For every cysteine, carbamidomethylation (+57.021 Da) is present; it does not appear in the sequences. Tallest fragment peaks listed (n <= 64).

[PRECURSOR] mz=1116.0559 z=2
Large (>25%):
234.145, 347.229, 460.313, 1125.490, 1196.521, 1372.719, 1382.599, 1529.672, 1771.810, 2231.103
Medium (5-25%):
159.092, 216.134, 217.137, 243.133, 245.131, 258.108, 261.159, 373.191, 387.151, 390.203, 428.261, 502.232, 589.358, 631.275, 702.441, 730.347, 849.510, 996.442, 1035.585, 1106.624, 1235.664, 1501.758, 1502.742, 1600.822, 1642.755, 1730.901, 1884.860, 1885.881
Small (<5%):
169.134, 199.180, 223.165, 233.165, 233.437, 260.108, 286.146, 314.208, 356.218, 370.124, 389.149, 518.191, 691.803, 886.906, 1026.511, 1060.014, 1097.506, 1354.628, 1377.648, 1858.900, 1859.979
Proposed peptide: IMQEEVEHEAWFIELLSK
Probability correct: 99%
PTMs: none
Elemental formula: C102H155N23O31S
Monoisotopic mass: 2230.0980 Da
Mass error: -0.3 ppm
Share of listed intensity explained: 91%
Bond coverage: 15 of 17
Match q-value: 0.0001
Taxon: Nitrososphaera viennensis
Residues whose order the peaks leave open: I1-M2, S17-K18
Matched peaks: 234.145 = y2, 347.229 = y3, 460.313 = y4, 589.358 = y5, 702.441 = y6, 849.510 = y7, 1035.585 = y8, 1106.624 = y9, 1235.664 = y10, 1372.719 = y11, 1501.758 = y12, 1600.822 = y13, 1858.900 = y15, 245.131 = b2, 373.191 = b3, 502.232 = b4, 631.275 = b5, 730.347 = b6, 996.442 = b8, 1125.490 = b9, 1196.521 = b10, 1382.599 = b11, 691.803 = b11^2, 1529.672 = b12, 1642.755 = b13, 1771.810 = b14, 1884.860 = b15, 216.134 = y2-H2O, 217.137 = a2, 2231.103 = precursor, 233.165 = int. FI-CO, 243.133 = int. IE, 258.108 = int. QE, 260.108 = int. MQ, 261.159 = int. FI, 314.208 = int. LLS, 356.218 = int. IEL, 387.151 = int. QEE, 389.149 = int. MQE, 390.203 = int. FIE, 518.191 = int. MQEE, 159.092 = immonium W

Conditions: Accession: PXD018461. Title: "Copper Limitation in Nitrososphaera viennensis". Species of origin: Nitrososphaera viennensis EN76. Sample details: strain: EN76; material: cells; treatment: copper limitation (TETA chelator); time: 13 days; extract: TRIzol protein extract. The protease here was trypsin. For these measurements the instrument was Q Exactive Plus. Fragment m/z values are singly charged equivalents where a charge could be assigned, and as recorded otherwise.